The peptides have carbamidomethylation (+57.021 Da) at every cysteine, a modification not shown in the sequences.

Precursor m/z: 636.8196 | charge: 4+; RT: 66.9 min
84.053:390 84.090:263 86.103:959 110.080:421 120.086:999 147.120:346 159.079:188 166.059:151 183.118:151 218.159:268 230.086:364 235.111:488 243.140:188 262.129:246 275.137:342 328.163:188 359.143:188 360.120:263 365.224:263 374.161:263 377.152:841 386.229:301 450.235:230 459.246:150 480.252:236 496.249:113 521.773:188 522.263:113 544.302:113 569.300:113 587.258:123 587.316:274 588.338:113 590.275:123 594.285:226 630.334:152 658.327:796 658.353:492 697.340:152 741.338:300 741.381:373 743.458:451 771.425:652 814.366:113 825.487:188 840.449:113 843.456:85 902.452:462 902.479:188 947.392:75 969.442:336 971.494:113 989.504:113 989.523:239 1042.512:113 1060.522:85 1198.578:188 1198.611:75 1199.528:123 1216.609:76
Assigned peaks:
y1: 147.120
y3^2: 183.118
y2: 218.159
y3: 365.224
int FND: 377.152
b7^2: 386.229
b4: 450.235
int LHHA: 459.246
y4: 480.252
b10-H2O^2: 521.773
b10-NH3^2: 522.263
b5-H2O: 569.300
b5: 587.316
y5: 594.285
b13-H2O^2: 658.327
b6: 658.353
y6: 741.338
b7: 771.425
y7: 840.449
b17^2: 902.452
b8: 902.479
y8: 969.442
b9-H2O: 971.494
b9: 989.504
b10-H2O: 1042.512
b10: 1060.522
b12-H2O: 1216.609
Best candidate: AQLHHAIMSASSVIEEVFNDFAK
Certainty: high, 99%
Formula: C113H174N30O35S
Backbone bonds with an ion: 15 of 22

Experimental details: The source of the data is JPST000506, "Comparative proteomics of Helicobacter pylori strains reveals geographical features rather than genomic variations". Sample conditions: organism: Helicobacter pylori. Peptides were produced with trypsin as the protease.